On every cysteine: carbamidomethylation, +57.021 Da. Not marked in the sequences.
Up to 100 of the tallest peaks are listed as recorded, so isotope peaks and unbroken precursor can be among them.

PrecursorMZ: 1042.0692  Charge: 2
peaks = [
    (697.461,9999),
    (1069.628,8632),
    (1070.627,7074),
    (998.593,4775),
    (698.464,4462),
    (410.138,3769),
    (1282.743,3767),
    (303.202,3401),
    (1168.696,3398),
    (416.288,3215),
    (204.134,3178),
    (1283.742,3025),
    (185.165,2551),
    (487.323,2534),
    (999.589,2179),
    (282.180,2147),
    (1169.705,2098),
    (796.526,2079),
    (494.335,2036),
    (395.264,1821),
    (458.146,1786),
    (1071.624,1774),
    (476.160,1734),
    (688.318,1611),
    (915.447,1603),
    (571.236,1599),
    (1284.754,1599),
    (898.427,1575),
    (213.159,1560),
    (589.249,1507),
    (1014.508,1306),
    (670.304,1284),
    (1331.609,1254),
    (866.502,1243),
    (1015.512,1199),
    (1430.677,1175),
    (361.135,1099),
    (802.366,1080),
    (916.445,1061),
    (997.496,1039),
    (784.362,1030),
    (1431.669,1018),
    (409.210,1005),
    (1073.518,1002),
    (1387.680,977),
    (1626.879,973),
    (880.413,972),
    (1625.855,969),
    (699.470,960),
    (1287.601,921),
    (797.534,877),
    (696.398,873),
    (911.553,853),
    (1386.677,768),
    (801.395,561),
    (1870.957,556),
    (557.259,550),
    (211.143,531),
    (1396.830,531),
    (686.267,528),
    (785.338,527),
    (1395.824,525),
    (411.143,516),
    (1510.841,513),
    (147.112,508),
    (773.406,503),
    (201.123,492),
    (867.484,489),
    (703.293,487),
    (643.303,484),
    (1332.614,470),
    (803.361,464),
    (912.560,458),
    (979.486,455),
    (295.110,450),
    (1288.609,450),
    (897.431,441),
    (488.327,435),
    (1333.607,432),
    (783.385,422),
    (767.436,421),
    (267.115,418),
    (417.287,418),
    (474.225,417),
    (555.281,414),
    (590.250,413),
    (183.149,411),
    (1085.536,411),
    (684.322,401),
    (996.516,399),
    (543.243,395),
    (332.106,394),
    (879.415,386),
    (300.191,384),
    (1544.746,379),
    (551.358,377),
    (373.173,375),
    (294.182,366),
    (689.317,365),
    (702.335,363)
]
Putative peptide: VLSGTDDLNVASDVPLALVGK (confident, 99%)
PTMs: none | Mass error: +1.4 ppm | Explained intensity: 77% | Backbone bonds with an ion: 17 of 20 | Protein match: Lipoprotein releasing system transmembrane protein (lolC, Q6MMY1) | Location: 127-147 | Protein's organism: Bdellovibrio bacteriovorus | Observed mass: 2082.124 Da
Fragment annotation: 147.11 y1, 183.15 PL-CO internal, 185.17 a2, 201.12 LS internal, 204.13 y2, 211.14 PL internal, 213.16 b2, 282.18 b3-H2O, 300.19 b3, 303.20 y3, 332.11 TDD internal, 361.14 SGTD internal, 373.17 VASD internal, 395.26 PLAL internal, 416.29 y4, 417.29 y4 isotope, 487.32 y5, 488.33 y5 isotope, 494.34 PLALV internal, 551.36 PLALVG internal, 555.28 b6-H2O, 670.30 b7-H2O, 688.32 b7, 689.32 b7 isotope, 697.46 y7, 698.46 y7 isotope, 699.47 y7 2nd isotope, 773.41 a8, 783.39 b8-H2O, 796.53 y8, 797.53 y8 isotope, 801.40 b8, 897.43 b9-H2O, 898.43 b9-NH3, 911.55 y9, 912.56 y9 isotope, 915.45 b9, 916.45 b9 isotope, 996.52 b10-H2O, 997.50 b10-NH3, 998.59 y10, 999.59 y10 isotope, 1014.51 b10, 1015.51 b10 isotope, 1069.63 y11, 1070.63 y11 isotope, 1071.62 y11 2nd isotope, 1085.54 b11, 1168.70 y12, 1169.71 y12 isotope, 1282.74 y13, 1283.74 y13 isotope, 1284.75 y13 2nd isotope, 1287.60 b13, 1288.61 b13 isotope, 1386.68 b14, 1387.68 b14 isotope, 1395.82 y14, 1396.83 y14 isotope, 1510.84 y15, 1625.86 y16, 1870.96 y19

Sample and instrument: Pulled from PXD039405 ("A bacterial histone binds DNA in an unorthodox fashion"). Experimental condition: organism: Bdellovibrio bacteriovorus; material: cells; extract: whole cell extract; method: Q Exactive, HCD, 120 min gradient. The proteins were cleaved with trypsin. Tandem mass spectra were obtained by HCD.